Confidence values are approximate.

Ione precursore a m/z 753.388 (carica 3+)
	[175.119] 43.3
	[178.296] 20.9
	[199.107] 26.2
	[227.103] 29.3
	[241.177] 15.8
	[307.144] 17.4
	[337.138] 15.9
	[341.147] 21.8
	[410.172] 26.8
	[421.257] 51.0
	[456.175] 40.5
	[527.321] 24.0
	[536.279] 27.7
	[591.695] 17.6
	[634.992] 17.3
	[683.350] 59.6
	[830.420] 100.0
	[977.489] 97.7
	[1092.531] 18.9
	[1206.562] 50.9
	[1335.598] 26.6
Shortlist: {"IADKVLSVPENDFFFDFVR": 0.50, "IADKVISVPENDFFFDFVR": 0.50}
The sequence fits with Ile and with Leu.
Measured neutral mass: 2257.142 Da
Peak identities, taking the likeliest candidate:
175.119 → y_1
421.257 → y_3
536.279 → y_4
683.350 → y_5
830.420 → y_6
977.489 → y_7
1092.531 → y_8
1206.562 → y_9
1335.598 → y_10
527.321 → b_5
199.107 → PE-CO internal
227.103 → PE internal
341.147 → PEN internal
410.172 → DFF internal
456.175 → PEND internal

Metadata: The study's record names Homo sapiens and Mus musculus. Anti-WSB2 or IgG immunoprecipitation with Protein A Dynabeads, SDS elution, SDS-PAGE, in-gel reduction, alkylation and trypsin digestion, C18 StageTip cleanup; Orbitrap Fusion Lumos HCD, label-free quantification. Experimental condition: material: testis lysate; treatment: anti-WSB2 pull-down. The peptides result from digestion with trypsin. Spectra were acquired on Orbitrap Fusion Lumos. Processing: isotope clusters collapsed and converted to charge 1; other peaks left as measured.